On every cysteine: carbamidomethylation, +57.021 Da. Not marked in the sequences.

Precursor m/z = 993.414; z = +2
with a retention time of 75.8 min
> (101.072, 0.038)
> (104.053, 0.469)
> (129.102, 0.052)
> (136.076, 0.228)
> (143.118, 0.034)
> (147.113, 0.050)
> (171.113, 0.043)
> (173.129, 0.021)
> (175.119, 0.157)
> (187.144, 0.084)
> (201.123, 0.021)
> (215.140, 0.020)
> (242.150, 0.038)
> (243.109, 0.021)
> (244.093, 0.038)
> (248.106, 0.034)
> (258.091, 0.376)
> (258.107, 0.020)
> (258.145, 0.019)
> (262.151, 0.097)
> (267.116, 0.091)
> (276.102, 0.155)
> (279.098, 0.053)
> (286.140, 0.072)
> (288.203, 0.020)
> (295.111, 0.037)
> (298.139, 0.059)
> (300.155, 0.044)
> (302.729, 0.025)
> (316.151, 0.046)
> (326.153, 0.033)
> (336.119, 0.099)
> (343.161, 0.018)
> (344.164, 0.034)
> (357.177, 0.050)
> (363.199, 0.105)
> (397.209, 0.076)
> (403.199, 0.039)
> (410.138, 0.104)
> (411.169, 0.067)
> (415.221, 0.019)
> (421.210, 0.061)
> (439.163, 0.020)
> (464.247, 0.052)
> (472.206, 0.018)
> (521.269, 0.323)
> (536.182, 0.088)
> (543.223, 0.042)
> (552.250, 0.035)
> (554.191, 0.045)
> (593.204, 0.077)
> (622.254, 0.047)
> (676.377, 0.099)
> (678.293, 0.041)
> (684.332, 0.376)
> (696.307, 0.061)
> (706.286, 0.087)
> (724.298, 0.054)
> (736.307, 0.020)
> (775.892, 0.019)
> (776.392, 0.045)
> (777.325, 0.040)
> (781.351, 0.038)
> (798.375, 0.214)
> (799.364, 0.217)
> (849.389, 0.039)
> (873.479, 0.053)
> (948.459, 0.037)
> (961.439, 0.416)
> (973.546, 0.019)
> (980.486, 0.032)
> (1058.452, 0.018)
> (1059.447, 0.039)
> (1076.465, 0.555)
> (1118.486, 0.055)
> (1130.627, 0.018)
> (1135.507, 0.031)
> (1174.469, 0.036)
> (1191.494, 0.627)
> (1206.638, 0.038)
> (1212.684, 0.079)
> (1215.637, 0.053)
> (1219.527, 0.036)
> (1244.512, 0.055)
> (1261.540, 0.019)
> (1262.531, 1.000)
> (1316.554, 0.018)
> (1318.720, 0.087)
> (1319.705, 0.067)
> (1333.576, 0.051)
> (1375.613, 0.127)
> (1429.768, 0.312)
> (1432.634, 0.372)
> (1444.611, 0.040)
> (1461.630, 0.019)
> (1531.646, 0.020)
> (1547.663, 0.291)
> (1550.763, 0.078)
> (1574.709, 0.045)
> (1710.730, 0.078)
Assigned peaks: [(175.119, "y1+ +R"), (262.151, "y2+ +S"), (363.199, "y3+ +T"), (464.247, "y4+ +T"), (521.269, "y5+ +G"), (684.332, "y6+ +Y"), (798.375, "y7+ +N"), (961.439, "y8+ +Y"), (1076.465, "y9+ +N[+0.9840]"), (1191.494, "y10+ +D"), (1262.531, "y11+ +A"), (1375.613, "y12+ +L"), (1432.634, "y13+ +G"), (1547.663, "y14+ +D"), (1710.730, "y15+ +Y"), (276.102, "b3+ +GSM"), (439.163, "b4+ +Y"), (554.191, "b5+ +D"), (724.298, "b7+ +GL"), (781.351, "y7-NH3+"), (1058.452, "y9-H2O+"), (1059.447, "y9-NH3+"), (1174.469, "y10-NH3+"), (1244.512, "y11-H2O+"), (258.091, "b3-H2O+"), (536.182, "b5-H2O+"), (593.204, "b6-H2O+"), (706.286, "b7-H2O+"), (777.325, "b8-H2O+"), (248.106, "a3+"), (411.169, "a4+"), (696.307, "a7+"), (143.118, "internal GL-CO"), (171.113, "internal GL"), (242.150, "internal GLA"), (267.116, "internal MY-CO"), (279.098, "internal YD"), (286.140, "internal DGL"), (295.111, "internal MY"), (300.155, "internal LAD"), (336.119, "internal YDG"), (357.177, "internal DGLA"), (410.138, "internal MYD"), (104.053, "immonium M"), (136.076, "immonium Y")]
What it could be:
1. GSMYDGLADN[+0.9840]YNYGTTSR [98%]
Mods: deamidation on N10
Intensity explained: 74%
Source protein: Plakophilin-1 (PKP1, Q13835)
Location: 68-85
Protein's organism: Homo sapiens

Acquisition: The sample under study is from Homo sapiens. Recorded for this sample: material: saliva; clinical group: healthy; fraction: 3. Proteins were digested with trypsin. Precursors were fragmented using HCD.